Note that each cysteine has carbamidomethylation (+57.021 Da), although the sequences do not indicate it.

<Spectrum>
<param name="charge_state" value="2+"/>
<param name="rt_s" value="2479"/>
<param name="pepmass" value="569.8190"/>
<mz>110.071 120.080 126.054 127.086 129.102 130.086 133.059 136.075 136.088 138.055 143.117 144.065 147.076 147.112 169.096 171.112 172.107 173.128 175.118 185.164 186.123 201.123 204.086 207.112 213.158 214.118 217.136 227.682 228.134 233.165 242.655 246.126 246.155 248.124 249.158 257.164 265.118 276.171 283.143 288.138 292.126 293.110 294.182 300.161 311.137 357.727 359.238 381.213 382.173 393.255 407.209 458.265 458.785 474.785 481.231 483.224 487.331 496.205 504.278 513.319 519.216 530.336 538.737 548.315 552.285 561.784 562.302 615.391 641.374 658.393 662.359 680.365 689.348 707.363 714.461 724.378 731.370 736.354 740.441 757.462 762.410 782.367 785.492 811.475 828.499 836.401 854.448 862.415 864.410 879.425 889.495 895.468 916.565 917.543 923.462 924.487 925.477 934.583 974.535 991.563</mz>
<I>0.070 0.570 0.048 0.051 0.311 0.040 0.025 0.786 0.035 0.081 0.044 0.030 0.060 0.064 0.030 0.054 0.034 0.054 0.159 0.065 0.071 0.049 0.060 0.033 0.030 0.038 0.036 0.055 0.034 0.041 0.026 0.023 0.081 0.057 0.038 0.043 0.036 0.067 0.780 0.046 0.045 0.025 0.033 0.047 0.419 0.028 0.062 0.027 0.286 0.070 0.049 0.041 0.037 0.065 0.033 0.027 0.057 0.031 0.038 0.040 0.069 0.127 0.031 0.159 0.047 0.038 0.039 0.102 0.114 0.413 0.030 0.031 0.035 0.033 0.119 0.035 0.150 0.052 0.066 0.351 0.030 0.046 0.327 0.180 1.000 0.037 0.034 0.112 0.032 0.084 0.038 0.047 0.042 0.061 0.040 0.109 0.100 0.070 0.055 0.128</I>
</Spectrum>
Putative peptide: FYAVQK(+43.01)LAR (confidence 0.90)
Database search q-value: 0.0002
Source protein: MICOS complex subunit MIC60 (IMMT, Q16891)
Taxon: Homo sapiens
Neutral mass: 1137.623 Da
Ion assignments: 175.118 [y1] | 246.155 [y2] | 359.238 [y3] | 530.336 [y4] | 658.393 [y5] | 757.462 [y6] | 828.499 [y7] | 991.563 [y8] | 311.137 [b2] | 382.173 [b3] | 641.374 [y5-NH3] | 740.441 [y6-NH3] | 811.475 [y7-NH3] | 974.535 [y8-NH3] | 283.143 [a2] | 143.117 [int AV-CO] | 171.112 [int AV] | 228.134 [int VQ] | 120.080 [Imm-F] | 136.075 [Imm-Y]

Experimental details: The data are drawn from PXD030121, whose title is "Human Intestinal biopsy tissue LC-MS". Species: Homo sapiens. The sample: material: colon biopsy tissue; clinical group: severe ulcerative colitis; treatment: none (no infliximab history). Proteins were cut into peptides with trypsin. The mass spectrometer used was Orbitrap Exploris 480, with HCD as the fragmentation method.